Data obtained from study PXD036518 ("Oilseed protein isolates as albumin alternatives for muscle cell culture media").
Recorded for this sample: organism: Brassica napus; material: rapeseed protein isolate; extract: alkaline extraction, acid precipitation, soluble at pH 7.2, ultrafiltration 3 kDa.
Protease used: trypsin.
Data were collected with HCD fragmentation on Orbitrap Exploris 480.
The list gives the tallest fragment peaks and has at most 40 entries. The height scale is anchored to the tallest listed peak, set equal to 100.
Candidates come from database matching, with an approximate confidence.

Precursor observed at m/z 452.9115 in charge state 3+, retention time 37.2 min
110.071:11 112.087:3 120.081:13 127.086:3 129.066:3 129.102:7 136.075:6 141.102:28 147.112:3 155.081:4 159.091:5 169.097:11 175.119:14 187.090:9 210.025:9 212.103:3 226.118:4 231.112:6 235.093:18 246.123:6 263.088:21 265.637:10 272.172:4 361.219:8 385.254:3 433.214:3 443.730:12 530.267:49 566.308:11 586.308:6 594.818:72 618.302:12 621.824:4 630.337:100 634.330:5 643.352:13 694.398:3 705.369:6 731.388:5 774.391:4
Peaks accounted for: 112.087 (Imm-R-NH3), 120.081 (Imm-F), 127.086 (internal GP-CO), 129.066 (internal AG), 141.102 (a_2), 155.081 (internal GP), 169.097 (b_2), 175.119 (y_1), 226.118 (b_3), 566.308 (y_8²⁺), 586.308 (y_9-NH3²⁺), 594.818 (y_9²⁺), 618.302 (y_4), 621.824 (y_10-NH3²⁺), 630.337 (y_10²⁺), 731.388 (y_5)
Sequence: PAGPFRIPK[+58.0055]C[+57.0215]R (confidence 75%)
Precursor neutral mass: 1355.713 Da